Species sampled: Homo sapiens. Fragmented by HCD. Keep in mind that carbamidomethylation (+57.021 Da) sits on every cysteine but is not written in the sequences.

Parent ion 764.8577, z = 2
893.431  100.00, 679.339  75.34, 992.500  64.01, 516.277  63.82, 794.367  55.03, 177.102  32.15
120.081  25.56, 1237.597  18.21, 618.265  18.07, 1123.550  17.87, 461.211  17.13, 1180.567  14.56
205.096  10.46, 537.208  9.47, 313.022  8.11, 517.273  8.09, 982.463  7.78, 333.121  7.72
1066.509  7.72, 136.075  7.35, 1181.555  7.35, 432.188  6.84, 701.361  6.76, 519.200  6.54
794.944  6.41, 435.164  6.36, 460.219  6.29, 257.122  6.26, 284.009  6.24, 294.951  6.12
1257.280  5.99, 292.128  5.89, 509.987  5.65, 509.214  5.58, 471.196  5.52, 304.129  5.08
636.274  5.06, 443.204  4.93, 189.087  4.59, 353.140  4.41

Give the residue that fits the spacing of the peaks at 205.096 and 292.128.
The interval measures 87.032 and matches serine (S), residue mass 87.032.

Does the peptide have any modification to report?
No reportable modification.

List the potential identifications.
GFSGGMVVDYPNSAK (0.99)

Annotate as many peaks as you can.
immonium F = 120.081; immonium Y = 136.075; a_2+ = 177.102; b_2+ = 205.096; b_3+ = 292.128; internal-SGGM = 333.121; a_6+ = 509.214; y_5+ = 516.277; b_6-H2O+ = 519.200; b_6+ = 537.208; b_7-H2O+ = 618.265; b_7+ = 636.274; y_6+ = 679.339; y_7+ = 794.367; y_8+ = 893.431; y_9+ = 992.500; y_10+ = 1123.550; y_11+ = 1180.567; y_12+ = 1237.597

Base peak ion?
m/z 893.431: y_8+, the last 8 residues (VDYPNSAK), charge 1+.

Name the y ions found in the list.
y5, y6, y7, y8, y9, y10, y11 and y12.

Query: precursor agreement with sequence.
Calculated m/z: 764.8587; error: -1.3 ppm.

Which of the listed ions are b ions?
b2, b3, b6 and b7.